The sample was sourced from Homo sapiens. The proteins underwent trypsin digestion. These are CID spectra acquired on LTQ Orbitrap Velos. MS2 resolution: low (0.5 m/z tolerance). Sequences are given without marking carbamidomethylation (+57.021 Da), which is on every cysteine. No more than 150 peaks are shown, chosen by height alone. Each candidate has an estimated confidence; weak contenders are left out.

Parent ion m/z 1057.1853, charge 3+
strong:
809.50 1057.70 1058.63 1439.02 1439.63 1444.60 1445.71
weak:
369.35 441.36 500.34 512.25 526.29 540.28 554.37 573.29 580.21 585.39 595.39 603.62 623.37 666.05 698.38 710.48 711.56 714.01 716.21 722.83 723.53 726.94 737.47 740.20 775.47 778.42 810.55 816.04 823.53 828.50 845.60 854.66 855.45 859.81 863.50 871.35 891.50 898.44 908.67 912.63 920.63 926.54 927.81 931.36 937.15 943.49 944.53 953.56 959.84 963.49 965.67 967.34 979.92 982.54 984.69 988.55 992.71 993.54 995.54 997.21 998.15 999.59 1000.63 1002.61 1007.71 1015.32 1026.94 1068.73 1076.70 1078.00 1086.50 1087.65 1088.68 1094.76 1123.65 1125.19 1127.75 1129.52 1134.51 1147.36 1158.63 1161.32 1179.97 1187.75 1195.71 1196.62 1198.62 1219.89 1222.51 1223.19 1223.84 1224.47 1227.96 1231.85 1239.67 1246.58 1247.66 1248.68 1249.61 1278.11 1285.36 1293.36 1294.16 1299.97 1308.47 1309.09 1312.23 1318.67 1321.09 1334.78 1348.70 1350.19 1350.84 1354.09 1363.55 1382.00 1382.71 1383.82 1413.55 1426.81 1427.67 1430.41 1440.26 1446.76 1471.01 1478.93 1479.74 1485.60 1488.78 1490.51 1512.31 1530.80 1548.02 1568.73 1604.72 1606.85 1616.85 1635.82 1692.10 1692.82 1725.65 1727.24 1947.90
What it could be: no peptide assigned
Measured neutral mass: 3168.534 Da